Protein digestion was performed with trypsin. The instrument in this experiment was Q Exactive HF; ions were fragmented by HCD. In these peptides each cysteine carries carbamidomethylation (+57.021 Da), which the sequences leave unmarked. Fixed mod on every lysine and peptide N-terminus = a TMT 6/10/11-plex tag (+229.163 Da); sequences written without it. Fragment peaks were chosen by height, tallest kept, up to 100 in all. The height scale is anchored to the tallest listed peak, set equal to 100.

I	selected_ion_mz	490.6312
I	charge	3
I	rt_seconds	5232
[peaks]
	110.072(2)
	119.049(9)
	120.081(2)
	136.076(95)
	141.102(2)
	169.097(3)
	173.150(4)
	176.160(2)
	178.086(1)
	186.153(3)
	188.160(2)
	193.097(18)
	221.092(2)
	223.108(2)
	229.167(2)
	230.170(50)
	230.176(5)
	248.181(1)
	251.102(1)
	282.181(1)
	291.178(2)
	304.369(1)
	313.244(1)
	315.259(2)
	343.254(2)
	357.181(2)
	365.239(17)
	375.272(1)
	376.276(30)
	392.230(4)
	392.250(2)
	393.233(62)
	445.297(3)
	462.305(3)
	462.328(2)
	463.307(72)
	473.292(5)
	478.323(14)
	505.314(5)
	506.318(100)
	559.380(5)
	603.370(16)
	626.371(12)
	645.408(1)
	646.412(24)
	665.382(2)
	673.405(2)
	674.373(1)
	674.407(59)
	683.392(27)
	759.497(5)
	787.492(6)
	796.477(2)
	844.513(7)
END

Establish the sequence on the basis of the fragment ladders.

The precursor appears at m/z 490.6312 with charge 3+; its neutral mass is 1468.872 Da.

Series: y; read from: C-terminus; start: water plus a proton (19.018):
y1 376.276: +357.258 = K(+229.16)
y2 463.307: +87.031 = S
y3 626.371: +163.064 = Y
y4 683.392: +57.021 = G
y5 796.477: +113.085 = L/I
The whole peptide (MH+) lies 673.40 above the last y ion, matching a gap that this step does not resolve

b ions read from the N-terminal end; the starting point is a proton (1.007):
b1 393.233: +392.226 = Y with the terminal +229.16
b2 506.318: +113.085 = L/I
b3 603.370: +97.052 = P
b4 674.407: +71.037 = A
b5 787.492: +113.085 = L/I
b6 844.513: +57.021 = G
Mass difference, last b ion to MH+ minus H2O: 607.36 = a gap that this step does not resolve

YLPALGYSK, calculated mass 1468.870 Da, is the peptide that was matched. Telling L from I takes more than these masses.

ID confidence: firm
Peak labels: 506.32 = b2; 136.08 = imm(Y); 463.31 = y2; 393.23 = b1; 674.41 = b4; 230.17 = whole tag; 376.28 = y1; 683.39 = y4; 646.41 = a4; 193.10 = int. GY-CO; 365.24 = a1; 603.37 = b3; 478.32 = a2; 626.37 = y3; 844.51 = b6; 787.49 = b5; 759.50 = a5; 445.30 = y2-H2O; 169.10 = int. PA; 796.48 = y5; 223.11 = int. YS-CO; 665.38 = y4-H2O; 221.09 = int. GY; 141.10 = int. PA-CO; 282.18 = int. LPA; 251.10 = int. YS